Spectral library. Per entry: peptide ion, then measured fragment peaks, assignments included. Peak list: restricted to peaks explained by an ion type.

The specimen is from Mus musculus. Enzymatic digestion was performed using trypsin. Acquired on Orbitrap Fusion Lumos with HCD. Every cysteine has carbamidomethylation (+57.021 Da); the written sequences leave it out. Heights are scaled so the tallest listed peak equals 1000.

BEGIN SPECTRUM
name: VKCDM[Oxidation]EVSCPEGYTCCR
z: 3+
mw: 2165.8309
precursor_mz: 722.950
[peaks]
mass 133.042 y 201 ion immonium C(cam), mass 136.075 y 98 ion immonium Y, mass 175.118 y 106 ion y1, mass 284.121 y 109 ion int(PEG), mass 495.174 y 144 ion y3, mass 512.702 y 137 ion y8-H2O++, mass 521.708 y 434 ion y8++, mass 596.221 y 267 ion y4
mass 759.285 y 224 ion y5, mass 779.305 y 198 ion b6, mass 816.319 y 959 ion y6, mass 878.364 y 171 ion b7, mass 945.348 y 333 ion y7, mass 947.388 y 142 ion b8-H2O, mass 965.399 y 134 ion b8, mass 1042.405 y 1000 ion y8
mass 1125.435 y 201 ion b9
END SPECTRUM
P(correct): 0.99

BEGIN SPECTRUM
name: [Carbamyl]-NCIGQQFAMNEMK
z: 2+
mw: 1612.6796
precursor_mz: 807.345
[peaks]
mass 120.081 y 122 ion immonium F, mass 129.102 y 161 ion y1-H2O, mass 133.043 y 179 ion immonium C(cam), mass 147.113 y 212 ion y1, mass 158.057 y 84 ion b1, mass 278.153 y 182 ion y2, mass 290.095 y 110 ion a2, mass 318.087 y 949 ion b2
mass 331.147 y 91 ion int(CIG), mass 407.197 y 117 ion y3, mass 431.171 y 157 ion b3, mass 446.170 y 102 ion int(AMNE), mass 521.242 y 311 ion y4, mass 652.279 y 311 ion y5, mass 723.316 y 281 ion y6, mass 744.318 y 136 ion b6
mass 870.388 y 330 ion y7, mass 981.413 y 178 ion y8-NH3, mass 998.448 y 247 ion y8, mass 1166.488 y 253 ion y10-NH3, mass 1183.523 y 1000 ion y10, mass 1296.606 y 116 ion y11, mass 1297.606 y 154 ion y11 isotope
END SPECTRUM
P(correct): 0.90

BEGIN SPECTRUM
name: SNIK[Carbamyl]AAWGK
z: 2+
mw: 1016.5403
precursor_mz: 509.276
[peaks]
mass 129.102 y 213 ion y1-H2O, mass 147.113 y 99 ion y1, mass 159.092 y 76 ion immonium W, mass 174.088 y 88 ion a2, mass 185.056 y 112 ion b2-NH3, mass 186.124 y 51 ion y2-H2O, mass 202.082 y 1000 ion b2, mass 204.134 y 337 ion y2
mass 287.174 y 40 ion a3, mass 297.157 y 70 ion b3-H2O, mass 298.137 y 49 ion b3-NH3, mass 315.167 y 150 ion b3, mass 390.214 y 327 ion y3, mass 400.228 y 63 ion y7-NH3++, mass 408.740 y 107 ion y7++, mass 461.251 y 274 ion y4
mass 532.288 y 871 ion y5, mass 686.362 y 397 ion y6-NH3, mass 703.389 y 270 ion y6, mass 799.445 y 196 ion y7-NH3, mass 816.474 y 165 ion y7
END SPECTRUM
P(correct): 0.90